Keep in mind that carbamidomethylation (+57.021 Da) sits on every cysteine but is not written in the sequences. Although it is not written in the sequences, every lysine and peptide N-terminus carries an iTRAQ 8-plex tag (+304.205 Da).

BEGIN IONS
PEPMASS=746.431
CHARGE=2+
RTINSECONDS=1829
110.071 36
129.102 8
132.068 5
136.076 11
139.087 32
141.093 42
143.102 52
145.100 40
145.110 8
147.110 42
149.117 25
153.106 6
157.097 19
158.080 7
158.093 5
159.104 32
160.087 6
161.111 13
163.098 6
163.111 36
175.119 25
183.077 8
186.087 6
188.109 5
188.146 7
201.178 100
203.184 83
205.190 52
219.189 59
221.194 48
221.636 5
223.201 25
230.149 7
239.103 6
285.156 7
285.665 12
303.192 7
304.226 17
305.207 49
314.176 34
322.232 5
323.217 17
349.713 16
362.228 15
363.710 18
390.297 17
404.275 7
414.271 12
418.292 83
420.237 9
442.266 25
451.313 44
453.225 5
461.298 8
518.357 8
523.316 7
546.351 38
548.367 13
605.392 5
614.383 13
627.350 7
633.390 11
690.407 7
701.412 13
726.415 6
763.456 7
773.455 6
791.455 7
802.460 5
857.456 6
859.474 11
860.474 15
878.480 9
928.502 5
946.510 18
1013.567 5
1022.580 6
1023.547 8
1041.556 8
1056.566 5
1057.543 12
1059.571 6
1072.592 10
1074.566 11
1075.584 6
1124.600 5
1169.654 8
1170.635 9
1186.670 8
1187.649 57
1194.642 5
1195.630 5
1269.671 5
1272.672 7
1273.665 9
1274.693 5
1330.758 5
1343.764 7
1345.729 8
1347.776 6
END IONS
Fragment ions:
immonium Y 136.08
a1 390.30
b1 418.29
y1 451.31
a2 518.36
b2 546.35
a3 605.39
y2 614.38
b3 633.39
b4 690.41
y3 701.41
a5 763.46
b5-H2O 773.46
b5 791.46
y4 802.46
y5 859.47
b6-H2O 860.47
b6 878.48
y6-H2O 928.50
y6 946.51
b7-H2O 1023.55
b7 1041.56
y7-H2O 1056.57
y7-NH3 1057.54
y7 1074.57
Suggested sequence: LQSGTSYK - 0.99
PTMs: only the fixed ones
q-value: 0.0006
Precursor neutral mass: 1490.847 Da
Residues the ladder does not order: none

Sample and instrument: The sample comes from Sus scrofa domesticus. Sample conditions: run type: fraction series; strain: Duroc x Landrace x Large White crossbred; material: longissimus dorsi skeletal muscle; multiplexed diets: control (1.31% lysine), lysine deficiency (0.83% lysine), lysine rescue, pooled reference; fraction: 14. Digestion enzyme: trypsin. The instrument was Orbitrap Fusion, and the fragmentation method was HCD.